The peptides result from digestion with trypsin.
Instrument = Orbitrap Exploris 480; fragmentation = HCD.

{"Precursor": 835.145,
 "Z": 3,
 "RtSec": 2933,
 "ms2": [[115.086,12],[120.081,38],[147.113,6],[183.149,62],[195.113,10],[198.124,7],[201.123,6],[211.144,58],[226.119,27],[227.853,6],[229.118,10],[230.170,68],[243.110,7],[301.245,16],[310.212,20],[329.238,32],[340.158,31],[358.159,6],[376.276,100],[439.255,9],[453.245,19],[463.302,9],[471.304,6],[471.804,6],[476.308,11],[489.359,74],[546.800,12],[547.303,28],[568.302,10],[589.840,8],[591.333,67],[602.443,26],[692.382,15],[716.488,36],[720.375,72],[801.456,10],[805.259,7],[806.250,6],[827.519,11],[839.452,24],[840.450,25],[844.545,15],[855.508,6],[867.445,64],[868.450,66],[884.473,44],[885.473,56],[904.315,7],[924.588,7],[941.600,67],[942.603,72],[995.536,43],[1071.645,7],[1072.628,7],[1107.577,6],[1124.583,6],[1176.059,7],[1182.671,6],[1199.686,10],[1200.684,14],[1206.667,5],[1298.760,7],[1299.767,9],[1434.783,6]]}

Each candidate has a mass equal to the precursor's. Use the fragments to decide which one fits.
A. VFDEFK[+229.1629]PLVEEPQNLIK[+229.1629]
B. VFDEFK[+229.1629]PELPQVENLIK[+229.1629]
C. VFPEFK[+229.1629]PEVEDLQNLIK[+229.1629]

VFDEFK[+229.1629]PLVEEPQNLIK[+229.1629], labeled A.

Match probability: 99%
Fragment annotation: 376.276 -> y1+, 489.359 -> y2+, 602.443 -> y3+, 716.488 -> y4+, 844.545 -> y5+, 941.600 -> y6+, 471.304 -> y6++, 1199.686 -> y8+, 1298.760 -> y9+, 1071.645 -> y14++, 995.536 -> b6+, 546.800 -> b7++, 827.519 -> y5-NH3+, 1182.671 -> y8-NH3+, 591.333 -> y8-H2O++, 885.473 -> b13-H2O++, 310.212 -> internal PLV, 358.159 -> internal VEE, 439.255 -> internal PLVE, 453.245 -> internal PQNL, 568.302 -> internal PLVEE, 120.081 -> imm F, 230.170 -> intact tag, 471.804 -> y6++ 13C, 942.603 -> y6+ 13C, 1299.767 -> y9+ 13C